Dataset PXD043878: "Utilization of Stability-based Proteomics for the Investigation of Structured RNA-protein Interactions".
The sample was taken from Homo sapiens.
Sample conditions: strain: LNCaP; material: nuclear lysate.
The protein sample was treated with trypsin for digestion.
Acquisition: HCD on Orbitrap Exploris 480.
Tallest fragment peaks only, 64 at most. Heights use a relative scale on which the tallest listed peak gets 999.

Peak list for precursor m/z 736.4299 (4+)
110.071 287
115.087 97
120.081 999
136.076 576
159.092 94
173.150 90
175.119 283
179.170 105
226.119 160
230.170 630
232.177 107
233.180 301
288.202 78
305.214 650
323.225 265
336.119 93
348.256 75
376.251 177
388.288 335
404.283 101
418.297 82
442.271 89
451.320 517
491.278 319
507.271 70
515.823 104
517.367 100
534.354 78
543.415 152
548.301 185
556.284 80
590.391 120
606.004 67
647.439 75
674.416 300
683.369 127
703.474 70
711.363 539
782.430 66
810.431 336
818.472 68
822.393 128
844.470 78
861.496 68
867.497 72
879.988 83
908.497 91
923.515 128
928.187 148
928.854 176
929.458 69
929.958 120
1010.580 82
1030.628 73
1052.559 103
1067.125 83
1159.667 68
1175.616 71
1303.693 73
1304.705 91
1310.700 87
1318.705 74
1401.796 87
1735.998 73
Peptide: (+304.21)-ADGYVLEGK(+304.21)ELEFYLRK(+304.21) - confident
Share of listed intensity explained: 50%; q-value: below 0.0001; Protein match: Small ribosomal subunit protein eS8 (RPS8, P62241); Species: Homo sapiens; Neutral mass: 2941.690 Da; Order not fixed by the main ion series: G8-K9, E10-L11, F13-R16
Peak labels: immonium F = 120.081, intact tag = 305.214, immonium Y = 136.076, b4 = 711.363, y1 = 451.320, b5 = 810.431, b2 = 491.278, b3 = 548.301, b1 = 376.251, b6 = 923.515, a4 = 683.369, y2-NH3 = 590.391, y5^2+ = 515.823, b7 = 1052.559, int. DGY = 336.119, y8 = 1401.796, y12^2+ = 1067.125, y11^2+ = 1010.580, a1 = 348.256, y5 = 1030.628, y3-NH3 = 703.474, y6 = 1159.667, a5 = 782.430